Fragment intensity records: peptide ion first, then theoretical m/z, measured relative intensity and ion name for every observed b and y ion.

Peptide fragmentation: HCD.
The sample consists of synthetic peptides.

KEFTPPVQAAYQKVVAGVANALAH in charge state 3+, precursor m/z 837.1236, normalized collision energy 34
156.077 100 y1
227.114 45 y2
258.145 12 b2
340.198 15 y3
350.687 3 b6^2
405.213 11 b3
411.235 9 y4
464.250 2 b8^2
499.769 11 b9^2
506.261 27 b4
525.278 10 y5
535.287 4 b10^2
575.341 4 y12^2
596.315 13 y6
603.314 4 b5
695.383 6 y7
752.405 23 y8
794.430 13 b14^2
799.435 9 b7
823.442 28 y9
843.964 3 b15^2
879.483 2 b16^2
905.502 2 y18^2
907.994 5 b17^2
922.510 24 y10
927.493 6 b8
954.029 5 y19^2
957.528 4 b18^2
993.046 3 b19^2
998.531 6 b9
1002.555 41 y20^2
1021.579 14 y11
1050.068 2 b20^2
1053.079 4 y21^2
1069.568 12 b10
1085.586 4 b21^2
1126.613 2 y22^2
1149.674 6 y12
1191.134 2 y23^2
1232.631 7 b11
1277.732 3 y13
1360.690 5 b12

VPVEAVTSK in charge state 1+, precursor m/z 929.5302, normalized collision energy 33
147.113 4 y1
197.128 23 b2
234.145 7 y2
296.197 11 b3
335.193 22 y3
425.239 27 b4
434.261 17 y4
496.277 100 b5
505.298 25 y5
595.345 35 b6
634.341 21 y6
696.393 8 b7
733.409 3 y7
830.462 20 y8

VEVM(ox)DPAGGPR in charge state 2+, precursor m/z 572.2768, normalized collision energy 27
229.118 79 b2
272.172 3 y2
277.656 2 y6^2
328.187 19 b3
329.193 8 y3
386.215 10 y4
408.687 14 y8^2
457.252 3 y5
458.221 100 y9^2
475.222 7 b4
522.743 8 y10^2
554.305 75 y6
590.249 11 b5
669.331 50 y7
758.339 1 b7
816.367 49 y8
915.435 47 y9
1044.478 5 y10

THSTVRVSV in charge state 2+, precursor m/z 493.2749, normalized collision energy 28
205.118 2 y2
239.114 62 b2
326.146 6 b3
341.685 2 b6^2
391.219 2 b7^2
434.735 7 b8^2
442.751 32 y8^2
460.288 3 y4
559.356 3 y5
660.404 16 y6
747.436 100 y7

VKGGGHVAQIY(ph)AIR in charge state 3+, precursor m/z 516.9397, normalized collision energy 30
175.119 10 y1
228.171 5 b2
268.651 7 b6^2
288.203 4 y2
318.185 5 b7^2
353.703 4 b8^2
358.181 1 y5^2
359.240 4 y3
417.733 2 b9^2
474.275 2 b10^2
536.294 13 b6
575.792 8 y9^2
602.270 21 y4
604.303 4 y10^2
632.814 4 y11^2
635.362 2 b7
661.324 100 y12^2
706.399 3 b8
715.354 19 y5
725.372 24 y13^2
834.458 3 b9
843.412 7 y6
914.450 48 y7
1013.518 16 y8

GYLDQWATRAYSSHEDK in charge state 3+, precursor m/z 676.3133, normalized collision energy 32
147.113 7 y1
221.092 42 b2
262.140 12 y2
334.176 12 b3
391.182 8 y3
528.241 9 y4
546.757 6 y9^2
597.281 13 y10^2
615.273 2 y5
632.799 28 y11^2
702.305 14 y6
725.839 33 y12^2
750.349 2 b13^2
789.868 41 y13^2
847.382 100 y14^2
865.369 7 y7
903.924 74 y15^2
936.406 3 y8

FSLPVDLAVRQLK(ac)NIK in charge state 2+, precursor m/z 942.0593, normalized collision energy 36
147.113 29 y1
235.108 57 b2
260.197 22 y2
374.240 19 y3
544.345 10 y4
612.893 21 y10^2
670.406 10 y11^2
768.467 100 y13^2
825.009 18 y14^2
941.589 32 y7
1040.657 7 y8
1111.695 34 y9
1224.779 52 y10
1339.806 53 y11
1438.874 27 y12
1535.927 98 y13
1623.922 8 b14

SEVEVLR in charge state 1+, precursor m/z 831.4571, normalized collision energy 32
175.119 88 y1
217.082 33 b2
288.203 7 y2
316.150 45 b3
387.271 50 y3
445.193 100 b4
544.261 38 b5
615.382 76 y5

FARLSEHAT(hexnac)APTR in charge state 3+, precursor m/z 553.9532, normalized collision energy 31
175.119 10 y1
219.113 1 b2
352.690 1 b6^2
373.219 26 y3
375.214 5 b3
421.219 100 b7^2
444.257 27 y4
456.738 52 b8^2
575.330 2 b5
704.373 52 b6
721.373 7 y11^2
748.384 8 y5
819.421 7 y6
841.432 9 b7
912.469 3 b8
1085.522 1 y8

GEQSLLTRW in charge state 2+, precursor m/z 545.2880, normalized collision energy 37
187.071 37 b2
205.097 6 y1
315.130 10 b3
361.198 18 y2
402.162 7 b4
443.243 33 b8^2
462.246 64 y3
515.246 1 b5
575.330 100 y4
688.414 49 y5
775.446 97 y6
885.479 10 b8
903.505 33 y7

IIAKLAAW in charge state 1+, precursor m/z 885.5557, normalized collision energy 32
205.097 5 y1
227.175 41 b2
276.134 4 y2
298.213 38 b3
426.307 46 b4
460.255 3 y4
539.392 100 b5
588.350 28 y5
610.429 81 b6
659.388 20 y6
681.466 74 b7

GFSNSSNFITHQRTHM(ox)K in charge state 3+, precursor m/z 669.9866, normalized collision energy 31
147.113 4 y1
205.097 36 b2
292.129 14 b3
294.148 9 y2
406.172 1 b4
408.711 2 y6^2
431.207 2 y3
477.240 4 y7^2
527.764 9 y8^2
584.306 8 y9^2
657.840 14 y10^2
660.802 6 b12^2
688.356 2 y5
714.862 14 y11^2
758.378 29 y12^2
801.894 48 y13^2
816.414 8 y6
858.915 38 y14^2
902.431 100 y15^2
953.473 8 y7
1054.521 13 y8
1167.605 5 y9